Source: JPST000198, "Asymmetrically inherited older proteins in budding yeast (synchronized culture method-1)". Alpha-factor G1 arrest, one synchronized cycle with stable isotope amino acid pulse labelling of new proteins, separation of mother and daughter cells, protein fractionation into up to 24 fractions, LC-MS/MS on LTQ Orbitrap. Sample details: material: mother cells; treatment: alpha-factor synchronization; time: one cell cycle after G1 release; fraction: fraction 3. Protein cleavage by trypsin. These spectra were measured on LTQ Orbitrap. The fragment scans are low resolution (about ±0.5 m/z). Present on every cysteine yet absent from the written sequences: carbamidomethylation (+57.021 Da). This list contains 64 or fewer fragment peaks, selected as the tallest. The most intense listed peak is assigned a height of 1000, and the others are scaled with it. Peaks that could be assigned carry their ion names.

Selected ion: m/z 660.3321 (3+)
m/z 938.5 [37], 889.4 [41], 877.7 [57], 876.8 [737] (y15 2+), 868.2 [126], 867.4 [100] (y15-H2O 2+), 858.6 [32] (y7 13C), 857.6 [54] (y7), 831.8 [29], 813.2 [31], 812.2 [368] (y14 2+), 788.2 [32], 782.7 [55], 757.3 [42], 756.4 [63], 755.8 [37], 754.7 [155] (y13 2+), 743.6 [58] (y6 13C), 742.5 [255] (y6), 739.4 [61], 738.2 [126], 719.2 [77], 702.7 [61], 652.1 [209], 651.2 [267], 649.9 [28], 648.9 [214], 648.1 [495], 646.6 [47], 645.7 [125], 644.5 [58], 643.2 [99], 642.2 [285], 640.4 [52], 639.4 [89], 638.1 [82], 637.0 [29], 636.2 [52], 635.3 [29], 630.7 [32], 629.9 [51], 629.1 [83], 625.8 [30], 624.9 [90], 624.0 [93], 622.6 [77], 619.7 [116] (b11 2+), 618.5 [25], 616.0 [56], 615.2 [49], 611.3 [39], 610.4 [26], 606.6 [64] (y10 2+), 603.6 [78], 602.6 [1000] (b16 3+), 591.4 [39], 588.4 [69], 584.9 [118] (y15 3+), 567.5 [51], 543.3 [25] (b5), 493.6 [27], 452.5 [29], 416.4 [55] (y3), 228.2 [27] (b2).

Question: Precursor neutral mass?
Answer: Subtract 1.00728 from the m/z and multiply the result by 3: 1977.974 Da.

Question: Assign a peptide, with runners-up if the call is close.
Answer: NLEDAKPPEKDPNDLQR
Confidence: firm, 99%

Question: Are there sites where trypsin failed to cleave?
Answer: Missed after K10; count 1.